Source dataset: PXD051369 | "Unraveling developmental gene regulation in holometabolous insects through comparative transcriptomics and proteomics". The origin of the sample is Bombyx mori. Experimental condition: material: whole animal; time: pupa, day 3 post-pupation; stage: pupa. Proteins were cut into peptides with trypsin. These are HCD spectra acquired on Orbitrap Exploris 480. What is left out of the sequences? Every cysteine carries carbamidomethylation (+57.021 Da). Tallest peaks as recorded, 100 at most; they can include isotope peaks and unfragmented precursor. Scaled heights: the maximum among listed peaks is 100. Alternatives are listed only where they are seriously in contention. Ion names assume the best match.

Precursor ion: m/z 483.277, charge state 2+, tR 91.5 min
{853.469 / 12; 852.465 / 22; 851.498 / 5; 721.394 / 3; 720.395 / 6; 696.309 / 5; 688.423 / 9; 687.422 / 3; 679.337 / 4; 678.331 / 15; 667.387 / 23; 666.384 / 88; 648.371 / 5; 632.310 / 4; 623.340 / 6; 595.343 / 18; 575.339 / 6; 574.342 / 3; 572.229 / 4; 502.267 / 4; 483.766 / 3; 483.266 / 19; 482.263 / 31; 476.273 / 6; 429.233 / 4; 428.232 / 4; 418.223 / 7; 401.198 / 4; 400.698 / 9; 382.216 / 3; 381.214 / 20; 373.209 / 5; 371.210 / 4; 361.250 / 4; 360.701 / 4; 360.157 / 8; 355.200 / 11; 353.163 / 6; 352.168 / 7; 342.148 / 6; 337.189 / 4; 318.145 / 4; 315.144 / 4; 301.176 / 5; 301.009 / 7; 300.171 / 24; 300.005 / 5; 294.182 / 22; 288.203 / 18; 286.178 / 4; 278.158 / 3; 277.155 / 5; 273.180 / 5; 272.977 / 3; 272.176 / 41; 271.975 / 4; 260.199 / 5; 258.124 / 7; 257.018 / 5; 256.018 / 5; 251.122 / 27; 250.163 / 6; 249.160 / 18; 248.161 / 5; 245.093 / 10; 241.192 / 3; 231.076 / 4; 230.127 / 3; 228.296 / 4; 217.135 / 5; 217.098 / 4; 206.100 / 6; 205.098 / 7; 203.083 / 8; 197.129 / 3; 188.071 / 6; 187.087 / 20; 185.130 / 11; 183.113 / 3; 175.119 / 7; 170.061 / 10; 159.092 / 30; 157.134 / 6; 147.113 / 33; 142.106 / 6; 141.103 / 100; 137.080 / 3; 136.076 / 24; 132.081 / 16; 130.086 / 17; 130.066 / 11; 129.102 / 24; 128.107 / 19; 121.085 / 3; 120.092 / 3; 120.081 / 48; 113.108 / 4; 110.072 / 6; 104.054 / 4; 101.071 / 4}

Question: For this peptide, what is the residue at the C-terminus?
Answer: K, that is, lysine.

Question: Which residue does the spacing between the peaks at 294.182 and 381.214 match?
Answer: Measured gap 87.032 versus residue mass 87.032: a match to serine (S).

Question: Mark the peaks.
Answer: {"147.113": "y1 +K", "294.182": "y2 +F", "381.214": "y3 +S", "595.343": "y5 +IT", "666.384": "y6 +A", "852.465": "y7 +W", "300.171": "b2 +LW", "371.210": "b3 +A", "129.102": "y1-H2O", "130.086": "y1-NH3", "277.155": "y2-NH3", "648.371": "y6-H2O", "418.223": "y7-NH3++", "272.176": "a2", "286.178": "int. AIT", "373.209": "int. AITS", "120.081": "F immonium", "159.092": "W immonium", "121.085": "F immonium M+1", "273.180": "a2 M+1", "301.176": "b2 M+1", "382.216": "y3 M+1", "667.387": "y6 M+1", "853.469": "y7 M+1"}

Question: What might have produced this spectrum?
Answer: LWAITSFK [99%]

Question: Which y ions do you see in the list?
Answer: y1, y2, y3, y5, y6 and y7.

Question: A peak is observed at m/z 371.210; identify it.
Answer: That peak, m/z 371.210, is b3: the first 3 residues (LWA), charge 1+.